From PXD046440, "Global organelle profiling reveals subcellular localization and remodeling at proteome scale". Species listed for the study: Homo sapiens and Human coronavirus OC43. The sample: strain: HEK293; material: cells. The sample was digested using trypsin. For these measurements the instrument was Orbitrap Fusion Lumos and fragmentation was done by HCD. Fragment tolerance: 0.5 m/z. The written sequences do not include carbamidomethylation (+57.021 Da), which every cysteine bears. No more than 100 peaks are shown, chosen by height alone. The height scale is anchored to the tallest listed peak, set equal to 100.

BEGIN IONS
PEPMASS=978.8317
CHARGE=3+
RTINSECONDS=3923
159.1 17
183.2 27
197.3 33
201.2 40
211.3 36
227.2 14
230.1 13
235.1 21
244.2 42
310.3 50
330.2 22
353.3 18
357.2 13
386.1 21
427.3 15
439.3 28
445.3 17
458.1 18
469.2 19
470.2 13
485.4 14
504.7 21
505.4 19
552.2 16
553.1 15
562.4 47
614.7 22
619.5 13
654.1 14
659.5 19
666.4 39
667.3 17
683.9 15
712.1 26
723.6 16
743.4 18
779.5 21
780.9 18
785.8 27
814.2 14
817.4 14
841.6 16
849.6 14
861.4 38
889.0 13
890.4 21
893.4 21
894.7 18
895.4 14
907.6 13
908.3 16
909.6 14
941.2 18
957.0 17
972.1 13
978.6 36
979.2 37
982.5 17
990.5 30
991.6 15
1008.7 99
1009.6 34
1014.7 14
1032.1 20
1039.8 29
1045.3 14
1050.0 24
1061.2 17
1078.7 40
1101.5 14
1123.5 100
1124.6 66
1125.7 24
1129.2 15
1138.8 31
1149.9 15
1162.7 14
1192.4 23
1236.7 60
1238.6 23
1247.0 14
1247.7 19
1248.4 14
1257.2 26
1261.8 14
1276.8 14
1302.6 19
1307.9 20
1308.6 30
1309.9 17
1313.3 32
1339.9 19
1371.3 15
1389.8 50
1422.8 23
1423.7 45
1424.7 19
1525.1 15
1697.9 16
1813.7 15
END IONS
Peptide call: IPVIENLGATLDQ(+0.98)FDAIDFSDNEIRK (about even, 55%); or another sequence or form (about even, 45%)
Precursor neutral mass: 2933.473 Da
Peak identities: 659.5 is y5 | 330.2 is y5++ | 861.4 is y7 | 1123.5 is y9 | 562.4 is y9++ | 1422.8 is y12 | 712.1 is y12++ | 1014.7 is y17++ | 1050.0 is y18++ | 1078.7 is y19++ | 1192.4 is y21++ | 1313.3 is y23++ | 211.3 is b2 | 310.3 is b3 | 666.4 is b6 | 779.5 is b7 | 1138.8 is b21++ | 183.2 is a2 | 907.6 is b9 or y15++ | 990.5 is y8-H2O or b10-H2O | 1008.7 is b10 or y8 | 1236.7 is y10 or b12 | 1307.9 is b24-H2O++ or y11 | 667.3 is b6 13C | 1124.6 is y9 13C